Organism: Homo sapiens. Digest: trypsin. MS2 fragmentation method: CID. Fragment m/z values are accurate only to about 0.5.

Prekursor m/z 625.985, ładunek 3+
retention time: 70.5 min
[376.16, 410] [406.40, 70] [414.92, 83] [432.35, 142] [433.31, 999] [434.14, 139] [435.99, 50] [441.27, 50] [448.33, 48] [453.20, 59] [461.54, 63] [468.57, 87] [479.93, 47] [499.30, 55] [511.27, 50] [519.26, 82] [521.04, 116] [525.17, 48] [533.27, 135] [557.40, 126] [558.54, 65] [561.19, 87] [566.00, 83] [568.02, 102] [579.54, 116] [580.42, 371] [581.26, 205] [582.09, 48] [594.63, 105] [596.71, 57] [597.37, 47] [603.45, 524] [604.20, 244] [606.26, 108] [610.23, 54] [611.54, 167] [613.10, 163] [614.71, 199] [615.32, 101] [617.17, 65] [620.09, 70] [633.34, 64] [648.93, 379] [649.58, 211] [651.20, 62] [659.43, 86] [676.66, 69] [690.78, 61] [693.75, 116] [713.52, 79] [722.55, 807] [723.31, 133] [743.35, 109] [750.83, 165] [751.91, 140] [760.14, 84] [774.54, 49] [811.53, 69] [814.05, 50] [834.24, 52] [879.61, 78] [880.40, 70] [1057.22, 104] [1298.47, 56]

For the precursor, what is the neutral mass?
1874.933 Da, where the mass equals 3 times (m/z − 1.00728).

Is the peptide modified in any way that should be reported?
Yes, report a TMT 6/10/11-plex tag on the N-terminus, carbamidomethylation on C8 and a TMT 6/10/11-plex tag on K12.

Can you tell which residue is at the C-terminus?
K (lysine).

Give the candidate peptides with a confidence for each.
[TMT6plex]-FMEELGEC[Carbamidomethyl]AFGK[TMT6plex] [99%]

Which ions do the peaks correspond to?
376.16 y1, 433.31 y2, 580.42 y3, 811.53 y5, 406.40 y5 2+, 499.30 y7 2+, 879.61 b5, 468.57 b6 2+, 533.27 b7 2+, 613.10 b8 2+, 648.93 b9 2+, 722.55 b10 2+, 633.34 y4-H2O, 611.54 y9-H2O 2+, 713.52 b10-H2O 2+, 750.83 b11 2+ or y11 2+, 434.14 y2 isotope

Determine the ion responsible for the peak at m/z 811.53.
m/z 811.53: y5, the last 5 residues (CAFGK), charge 1+.

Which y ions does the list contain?
y1, y2, y3, y5 and y7.

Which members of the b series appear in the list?
b5, b6, b7, b8, b9 and b10.

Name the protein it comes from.
Inactive tyrosine-protein kinase transmembrane receptor ROR1 (ROR1, Q01973), residues 475 to 486.